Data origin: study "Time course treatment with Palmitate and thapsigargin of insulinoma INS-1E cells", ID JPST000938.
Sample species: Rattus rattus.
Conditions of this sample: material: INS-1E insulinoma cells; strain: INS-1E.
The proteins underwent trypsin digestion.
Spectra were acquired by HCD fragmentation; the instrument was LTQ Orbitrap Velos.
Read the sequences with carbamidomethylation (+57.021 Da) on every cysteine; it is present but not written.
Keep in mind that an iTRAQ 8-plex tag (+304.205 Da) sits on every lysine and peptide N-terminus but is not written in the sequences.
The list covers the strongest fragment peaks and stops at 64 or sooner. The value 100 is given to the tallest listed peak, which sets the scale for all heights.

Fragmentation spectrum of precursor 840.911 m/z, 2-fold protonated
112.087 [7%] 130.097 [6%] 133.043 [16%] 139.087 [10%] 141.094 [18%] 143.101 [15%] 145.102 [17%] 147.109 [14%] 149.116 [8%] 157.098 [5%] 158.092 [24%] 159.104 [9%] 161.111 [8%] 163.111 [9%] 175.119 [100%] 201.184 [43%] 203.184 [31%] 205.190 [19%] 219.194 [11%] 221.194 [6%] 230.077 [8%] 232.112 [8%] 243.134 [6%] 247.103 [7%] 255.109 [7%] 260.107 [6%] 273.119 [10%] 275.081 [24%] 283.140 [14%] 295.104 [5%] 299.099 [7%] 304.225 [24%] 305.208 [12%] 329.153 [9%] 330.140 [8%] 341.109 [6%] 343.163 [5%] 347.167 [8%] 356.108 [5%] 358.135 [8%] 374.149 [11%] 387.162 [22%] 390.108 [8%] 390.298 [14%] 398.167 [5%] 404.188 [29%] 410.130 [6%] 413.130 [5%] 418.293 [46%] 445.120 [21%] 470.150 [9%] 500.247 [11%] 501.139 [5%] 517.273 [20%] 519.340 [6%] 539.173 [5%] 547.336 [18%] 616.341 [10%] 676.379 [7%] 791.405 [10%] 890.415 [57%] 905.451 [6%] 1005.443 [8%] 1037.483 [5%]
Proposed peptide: LEEDGGCVIGGDR
Certainty: confident, 99%
PTMs: only the fixed ones | Formula: C61[13C]7H113N20[15N]O26S | Calculated monoisotopic mass: 1679.8092 Da | Intensity explained: 58% | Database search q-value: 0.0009 | From protein: Deubiquitinating protein VCPIP1 (Vcpip1, Q8CF97) | Location: 390-402 | Stretches of unproven order: G11-D12
Assigned peaks: 175.119 -> y1 | 347.167 -> y3 | 404.188 -> y4 | 517.273 -> y5 | 616.341 -> y6 | 890.415 -> y9 | 1005.443 -> y10 | 418.293 -> b1 | 547.336 -> b2 | 676.379 -> b3 | 791.405 -> b4 | 905.451 -> b6 | 158.092 -> y1-NH3 | 273.119 -> y2-NH3 | 329.153 -> y3-H2O | 330.140 -> y3-NH3 | 387.162 -> y4-NH3 | 500.247 -> y5-NH3 | 390.298 -> a1 | 519.340 -> a2 | 230.077 -> internal-DGG | 232.112 -> internal-CV-CO | 260.107 -> internal-CV | 275.081 -> internal-GGC | 343.163 -> internal-IGGD | 374.149 -> internal-GGCV | 390.108 -> internal-DGGC | 112.087 -> immonium R-NH3 | 133.043 -> immonium C(cam) | 305.208 -> whole tag